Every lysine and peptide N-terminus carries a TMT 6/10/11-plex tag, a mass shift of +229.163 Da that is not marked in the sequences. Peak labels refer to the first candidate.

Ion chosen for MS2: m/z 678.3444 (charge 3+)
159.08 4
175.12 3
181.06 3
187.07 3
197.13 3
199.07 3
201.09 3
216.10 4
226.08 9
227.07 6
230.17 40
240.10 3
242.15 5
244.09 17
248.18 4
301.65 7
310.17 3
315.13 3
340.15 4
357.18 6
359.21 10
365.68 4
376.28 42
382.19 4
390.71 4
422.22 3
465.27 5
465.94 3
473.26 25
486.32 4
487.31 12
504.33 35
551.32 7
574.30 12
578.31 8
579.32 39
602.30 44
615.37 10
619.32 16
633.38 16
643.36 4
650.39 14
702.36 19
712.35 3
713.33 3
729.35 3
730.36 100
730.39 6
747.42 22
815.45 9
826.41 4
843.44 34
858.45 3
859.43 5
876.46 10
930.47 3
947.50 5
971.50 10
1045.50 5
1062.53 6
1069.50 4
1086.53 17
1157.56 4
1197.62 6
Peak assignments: {"y1 +K": 376.28, "y2 +Q": 504.33, "y3 +E": 633.38, "y4 +N": 747.42, "y5 +E": 876.46, "y6 +A": 947.50, "y7 +D": 1062.53, "b1 +E": 359.21, "b2 +N": 473.26, "b3 +E": 602.30, "b4 +Q": 730.36, "b5 +L": 843.44, "b6 +Q": 971.50, "b7 +D": 1086.53, "b8 +A": 1157.56, "y2-H2O": 486.32, "y2-NH3": 487.31, "y3-H2O": 615.37, "y4-NH3": 730.39, "y5-H2O": 858.45, "y5-NH3": 859.43, "y6-NH3": 930.47, "y7-NH3": 1045.50, "b4-H2O": 712.35, "b4-NH3": 713.33, "b5-NH3": 826.41, "b7-NH3": 1069.50, "a3": 574.30, "a4": 702.36, "a5": 815.45, "int. DA-CO": 159.08, "int. DA": 187.07, "int. AE": 201.09, "int. NE-CO": 216.10, "int. NE-H2O": 226.08, "int. QL": 242.15, "int. NE": 244.09, "int. QDA": 315.13, "int. LQD": 357.18, "intact tag": 230.17}
Putative peptide: ENEQLQDAENEQK
Confidence: very high, 99%
Modifications: only the fixed ones; Monoisotopic mass: 2032.0115 Da; Explained intensity: 79%; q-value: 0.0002; From protein: Coiled-coil domain-containing protein 93 (fidipidine, A1ZAC7); Protein positions: 320-332; Observed mass: 2032.011 Da; Stretches of unproven order: none

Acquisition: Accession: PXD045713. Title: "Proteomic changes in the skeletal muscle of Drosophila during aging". Sample species: Drosophila melanogaster. The sample: run type: fraction series; strain: w1118; material: thorax (skeletal muscle), male; mixed conditions: age 1 week and 8 weeks; fraction: 12. The proteins were cleaved with trypsin. Data were collected with HCD fragmentation on Orbitrap Fusion.